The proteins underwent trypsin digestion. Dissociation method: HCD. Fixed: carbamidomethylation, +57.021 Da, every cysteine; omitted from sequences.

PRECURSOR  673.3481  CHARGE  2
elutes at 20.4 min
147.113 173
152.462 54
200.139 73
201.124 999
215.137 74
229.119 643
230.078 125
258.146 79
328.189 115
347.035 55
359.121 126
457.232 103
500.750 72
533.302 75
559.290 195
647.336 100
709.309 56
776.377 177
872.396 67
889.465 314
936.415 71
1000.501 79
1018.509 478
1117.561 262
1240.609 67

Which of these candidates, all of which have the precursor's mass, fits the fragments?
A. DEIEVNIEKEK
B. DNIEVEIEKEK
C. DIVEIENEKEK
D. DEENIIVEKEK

Candidate C.

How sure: very high
Annotated peaks:
y1 147.11
a2 201.12
b2 229.12
y2-H2O 258.15
b3 328.19
b4 457.23
y8-H2O 2+ 500.75
y4 533.30
y9 2+ 559.29
y5 647.34
y6 776.38
y7 889.47
y8-H2O 1000.50
y8 1018.51
y9 1117.56